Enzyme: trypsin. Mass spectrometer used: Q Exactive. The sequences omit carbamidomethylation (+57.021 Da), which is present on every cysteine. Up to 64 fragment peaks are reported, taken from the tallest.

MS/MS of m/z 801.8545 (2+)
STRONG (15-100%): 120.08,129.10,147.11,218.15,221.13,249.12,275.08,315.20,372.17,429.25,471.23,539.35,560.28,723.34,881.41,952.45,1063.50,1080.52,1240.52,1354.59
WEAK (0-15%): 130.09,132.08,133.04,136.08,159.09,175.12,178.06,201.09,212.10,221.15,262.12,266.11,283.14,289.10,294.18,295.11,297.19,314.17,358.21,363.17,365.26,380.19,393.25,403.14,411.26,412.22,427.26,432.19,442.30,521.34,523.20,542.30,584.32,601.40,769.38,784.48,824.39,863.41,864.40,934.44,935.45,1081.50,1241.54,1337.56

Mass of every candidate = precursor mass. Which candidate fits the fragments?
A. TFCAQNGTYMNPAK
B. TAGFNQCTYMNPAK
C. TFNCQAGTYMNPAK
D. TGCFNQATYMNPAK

TFNCQAGTYMNPAK (C).

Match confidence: 99%
Peaks accounted for: 120.08 [immonium F] | 129.10 [y1-H2O+] | 130.09 [y1-NH3+] | 133.04 [immonium C(cam)] | 136.08 [immonium Y] | 147.11 [y1+] | 212.10 [int NP] | 218.15 [y2+] | 221.13 [a2+] | 249.12 [b2+] | 262.12 [int FN] | 275.08 [int NC] | 283.14 [int NPA] | 289.10 [int CQ] | 297.19 [y3-H2O+] | 315.20 [y3+] | 363.17 [b3+] | 403.14 [int NCQ] | 412.22 [y4-NH3+] | 429.25 [y4+] | 523.20 [b4+] | 560.28 [y5+] | 723.34 [y6+] | 824.39 [y7+] | 863.41 [y8-H2O+] | 864.40 [y8-NH3+] | 881.41 [y8+] | 934.44 [y9-H2O+] | 935.45 [y9-H2O+ isotope] | 952.45 [y9+] | 1063.50 [y10-NH3+] | 1080.52 [y10+] | 1337.56 [y12-NH3+] | 1354.59 [y12+]